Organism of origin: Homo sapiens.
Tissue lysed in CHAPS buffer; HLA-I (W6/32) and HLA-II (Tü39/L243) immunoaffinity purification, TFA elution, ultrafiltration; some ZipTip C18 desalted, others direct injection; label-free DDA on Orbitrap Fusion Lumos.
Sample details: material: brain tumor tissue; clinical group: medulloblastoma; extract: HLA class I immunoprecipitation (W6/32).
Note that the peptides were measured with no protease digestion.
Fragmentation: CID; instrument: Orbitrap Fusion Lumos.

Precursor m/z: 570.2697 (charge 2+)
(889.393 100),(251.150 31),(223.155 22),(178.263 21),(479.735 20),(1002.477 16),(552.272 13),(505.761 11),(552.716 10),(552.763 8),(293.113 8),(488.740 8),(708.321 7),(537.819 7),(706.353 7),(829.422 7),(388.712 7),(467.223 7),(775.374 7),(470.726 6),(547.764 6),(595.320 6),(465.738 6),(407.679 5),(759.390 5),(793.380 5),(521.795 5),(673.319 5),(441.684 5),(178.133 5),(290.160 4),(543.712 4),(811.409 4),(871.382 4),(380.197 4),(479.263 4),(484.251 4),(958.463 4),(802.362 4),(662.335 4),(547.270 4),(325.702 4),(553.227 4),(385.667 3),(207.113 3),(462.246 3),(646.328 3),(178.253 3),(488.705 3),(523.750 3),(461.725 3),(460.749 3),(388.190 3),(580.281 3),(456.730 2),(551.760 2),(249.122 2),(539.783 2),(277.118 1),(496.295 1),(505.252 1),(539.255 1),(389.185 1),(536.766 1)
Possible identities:
- HISEKSFEY, probability 99%
Mods: none; Calculated monoisotopic mass: 1138.5295 Da; Precursor error: -4.1 ppm; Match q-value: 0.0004; Observed mass: 1138.525 Da; Residues whose order the peaks leave open: S6-F7
Identified fragments:
mz,ion
889.393,y7+
251.150,b2+
223.155,a2+
479.735,b8++
1002.477,y8+
293.113,y2-H2O+
829.422,b7+
467.223,b4+
470.726,b8-H2O++
595.320,b5+
673.319,y5+
811.409,b7-H2O+
871.382,y7-H2O+
958.463,b8+
802.362,y6+
249.122,int. FE-CO
277.118,int. FE